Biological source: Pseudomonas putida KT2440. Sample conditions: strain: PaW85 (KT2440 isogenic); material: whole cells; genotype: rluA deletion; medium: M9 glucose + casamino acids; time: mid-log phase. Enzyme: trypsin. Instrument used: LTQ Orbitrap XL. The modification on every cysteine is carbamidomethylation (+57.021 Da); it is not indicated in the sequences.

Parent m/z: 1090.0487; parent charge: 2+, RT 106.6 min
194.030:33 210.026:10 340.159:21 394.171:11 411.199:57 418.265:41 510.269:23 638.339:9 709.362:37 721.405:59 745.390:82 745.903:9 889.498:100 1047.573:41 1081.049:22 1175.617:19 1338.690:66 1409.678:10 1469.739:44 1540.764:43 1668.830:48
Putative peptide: NPQAVQAMYQGTPAPAHGLAR via the M+1 peak
Estimated confidence: very likely, 90%
Modifications: none
Formula: C94H148N30O28S
Backbone bonds with an ion: 10 of 20
Observed mass: 2178.083 Da (M+1 peak)
Ion assignments: 340.159 -> b3, 394.171 -> b4-NH3, 411.199 -> b4, 510.269 -> b5, 709.362 -> b7, 721.405 -> y7, 889.498 -> y9, 1047.573 -> y11, 1081.049 -> p-NH3(2+), 1175.617 -> y12, 1338.690 -> y13, 1469.739 -> y14, 1540.764 -> y15, 1668.830 -> y16